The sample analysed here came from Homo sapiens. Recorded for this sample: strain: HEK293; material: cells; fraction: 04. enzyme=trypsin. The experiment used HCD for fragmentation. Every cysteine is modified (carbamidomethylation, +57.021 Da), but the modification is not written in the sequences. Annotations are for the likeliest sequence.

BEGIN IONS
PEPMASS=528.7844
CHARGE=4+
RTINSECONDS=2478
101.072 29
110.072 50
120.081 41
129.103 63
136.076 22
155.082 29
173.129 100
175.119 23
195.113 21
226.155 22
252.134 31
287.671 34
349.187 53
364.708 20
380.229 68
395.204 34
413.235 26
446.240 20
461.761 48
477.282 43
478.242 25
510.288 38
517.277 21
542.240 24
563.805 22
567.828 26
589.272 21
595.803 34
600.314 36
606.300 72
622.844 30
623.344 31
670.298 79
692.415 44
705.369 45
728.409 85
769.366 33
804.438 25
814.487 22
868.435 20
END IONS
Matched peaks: {"175.119": "y1", "395.204": "y3", "542.240": "y4", "670.298": "y5", "769.366": "y6", "868.435": "y7", "595.803": "y10++", "226.155": "b2", "380.229": "b4", "477.282": "b5", "287.671": "b6++", "728.409": "b8", "364.708": "b8++", "413.235": "b9++", "461.761": "b10++", "510.288": "b11++", "622.844": "b13++", "478.242": "y4-CH4SO", "606.300": "y5-CH4SO", "705.369": "y6-CH4SO", "804.438": "y7-CH4SO", "563.805": "y10-CH4SO++", "155.082": "PG internal", "195.113": "PP internal", "252.134": "PPG internal", "349.187": "PPGP internal", "446.240": "PPGPP internal", "517.277": "PPPPQ internal", "101.072": "Imm-Q", "136.076": "Imm-Y", "623.344": "b13++ 13C"}
Assignment: KPPGPPPGPPPPQVVQM[+15.9949]YGR
Match confidence: 0.99
Calculated monoisotopic mass: 2111.0986 Da
Intensity explained: 73%
Protein match: WW domain-binding protein 11 (WBP11, Q9Y2W2)
Position in protein: 198-217
Organism: Homo sapiens